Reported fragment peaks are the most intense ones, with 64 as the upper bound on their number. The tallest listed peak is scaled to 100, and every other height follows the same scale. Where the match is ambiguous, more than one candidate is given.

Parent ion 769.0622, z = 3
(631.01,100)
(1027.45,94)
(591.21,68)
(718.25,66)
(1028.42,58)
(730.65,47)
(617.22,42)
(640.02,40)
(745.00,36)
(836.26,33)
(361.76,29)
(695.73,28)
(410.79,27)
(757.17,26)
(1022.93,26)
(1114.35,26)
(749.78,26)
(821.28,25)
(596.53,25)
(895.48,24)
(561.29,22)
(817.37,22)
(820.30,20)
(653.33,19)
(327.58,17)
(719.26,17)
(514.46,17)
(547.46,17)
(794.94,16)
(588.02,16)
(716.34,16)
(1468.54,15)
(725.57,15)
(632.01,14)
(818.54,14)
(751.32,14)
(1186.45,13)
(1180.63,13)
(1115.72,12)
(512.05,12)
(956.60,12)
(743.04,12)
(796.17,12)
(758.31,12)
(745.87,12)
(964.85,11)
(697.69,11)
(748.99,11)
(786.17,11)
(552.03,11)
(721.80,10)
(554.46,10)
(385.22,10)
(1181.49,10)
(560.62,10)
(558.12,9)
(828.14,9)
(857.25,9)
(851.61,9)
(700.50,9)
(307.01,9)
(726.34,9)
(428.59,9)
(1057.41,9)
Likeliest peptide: (+229.16)-RVSVS(+79.97)PGQASPLVTPEESR
Certainty: 0.65
Close rivals: (+229.16)-RVS(+79.97)VSPGQASPLVTPEESR (prob. 0.20)
Identified fragments (top candidate): [(514.46, "y9++"), (547.46, "b9-H3PO4++"), (591.21, "b10-H3PO4++"), (596.53, "b9++"), (617.22, "y5+"), (631.01, "b10-H2O++"), (640.02, "b10++"), (653.33, "b4-H2O+"), (695.73, "b12-H3PO4++"), (718.25, "y6+"), (719.26, "y6+ iso1"), (745.00, "b12++"), (817.37, "y7+"), (818.54, "y7+ iso1"), (820.30, "b5-H2O+"), (1022.93, "b17++"), (1027.45, "y9+"), (1028.42, "y9+ iso1"), (1114.35, "y10+"), (1180.63, "b10-H3PO4+"), (1181.49, "b10-H3PO4+ iso1")]

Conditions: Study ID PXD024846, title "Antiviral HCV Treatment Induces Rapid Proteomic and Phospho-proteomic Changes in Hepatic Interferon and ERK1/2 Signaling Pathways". The sample derives from Homo sapiens. Recorded for this sample: material: liver biopsy; clinical group: chronic hepatitis C virus infection; treatment: before and after direct-acting antiviral therapy mixed in TMT plex. The mass spectrometer was Orbitrap Fusion. Fragment tolerance: 0.5 m/z.